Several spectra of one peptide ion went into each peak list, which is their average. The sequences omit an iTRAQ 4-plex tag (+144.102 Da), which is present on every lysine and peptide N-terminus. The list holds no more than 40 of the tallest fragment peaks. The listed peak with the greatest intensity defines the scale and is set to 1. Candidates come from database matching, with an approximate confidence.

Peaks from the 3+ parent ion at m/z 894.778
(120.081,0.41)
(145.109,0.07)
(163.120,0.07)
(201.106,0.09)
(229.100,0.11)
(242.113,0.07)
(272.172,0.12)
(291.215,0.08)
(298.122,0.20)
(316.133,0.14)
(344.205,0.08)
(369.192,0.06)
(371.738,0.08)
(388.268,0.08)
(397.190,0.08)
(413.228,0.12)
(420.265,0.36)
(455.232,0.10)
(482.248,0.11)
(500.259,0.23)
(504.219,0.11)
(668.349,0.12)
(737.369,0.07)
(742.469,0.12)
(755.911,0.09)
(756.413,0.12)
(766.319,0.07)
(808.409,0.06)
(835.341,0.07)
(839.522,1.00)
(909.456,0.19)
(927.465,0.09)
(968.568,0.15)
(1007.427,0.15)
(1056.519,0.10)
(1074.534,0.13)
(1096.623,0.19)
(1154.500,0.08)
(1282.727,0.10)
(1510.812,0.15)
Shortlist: {"AQS(ph)SPASATFPMSVQEPPTKPR": "possible, 55%", "AQSS(ph)PASATFPMSVQEPPTKPR": "possible, 45%"}
The fragments leave the site open.
Protein: Histone deacetylase 4 (Hdac4, Q6NZM9)
Protein positions: 627-648
Protein's organism: Mus musculus
Peaks accounted for (top candidate):
m/z 120.08: imm(F)
m/z 145.11: tag ion
m/z 201.11: int PM-CO
m/z 229.10: int PM
m/z 272.17: y_2
m/z 298.12: int PMS-H2O
m/z 316.13: int PMS
m/z 344.21: b_2
m/z 371.74: y_5^2+
m/z 413.23: b_3-H3PO4
m/z 420.27: y_6^2+
m/z 500.26: b_4-H3PO4
m/z 668.35: b_6-H3PO4
m/z 742.47: y_5
m/z 755.91: y_12^2+
m/z 756.41: y_12^2+ isotope
m/z 766.32: b_6
m/z 835.34: b_7-H2O
m/z 839.52: y_6
m/z 927.47: b_9-H3PO4
m/z 968.57: y_7
m/z 1007.43: b_9-H2O
m/z 1074.53: b_10-H3PO4
m/z 1096.62: y_8
m/z 1154.50: b_10-H2O
m/z 1282.73: y_10
m/z 1510.81: y_12

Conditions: Derived from Mus musculus. Dissociation method: HCD.